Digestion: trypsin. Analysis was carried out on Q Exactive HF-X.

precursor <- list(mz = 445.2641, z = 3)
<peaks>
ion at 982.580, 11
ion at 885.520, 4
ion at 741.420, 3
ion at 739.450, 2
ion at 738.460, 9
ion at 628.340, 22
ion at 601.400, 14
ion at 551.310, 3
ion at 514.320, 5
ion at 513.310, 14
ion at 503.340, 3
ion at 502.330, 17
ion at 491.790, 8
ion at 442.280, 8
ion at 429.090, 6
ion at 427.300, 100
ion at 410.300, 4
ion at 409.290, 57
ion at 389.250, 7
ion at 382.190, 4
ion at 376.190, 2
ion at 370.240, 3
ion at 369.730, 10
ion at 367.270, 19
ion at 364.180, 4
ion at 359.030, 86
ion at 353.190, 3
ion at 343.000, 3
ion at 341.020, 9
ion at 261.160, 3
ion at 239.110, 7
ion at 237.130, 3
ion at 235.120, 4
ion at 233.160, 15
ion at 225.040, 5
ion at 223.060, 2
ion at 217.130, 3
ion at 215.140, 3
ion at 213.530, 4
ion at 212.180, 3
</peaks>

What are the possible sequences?
ITHPFHVITLR
Match probability: 99%
Next best: none in contention

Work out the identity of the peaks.
215.140 b2, 369.730 y6^2, 389.250 y3, 491.790 y8^2, 502.330 y4, 551.310 y9-18^2, 601.400 y5, 738.460 y6, 885.520 y7, 982.580 y8

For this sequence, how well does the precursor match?
Theoretical m/z 445.2628; mass error +2.9 ppm.

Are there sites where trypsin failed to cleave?
None present.

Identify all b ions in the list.
b2.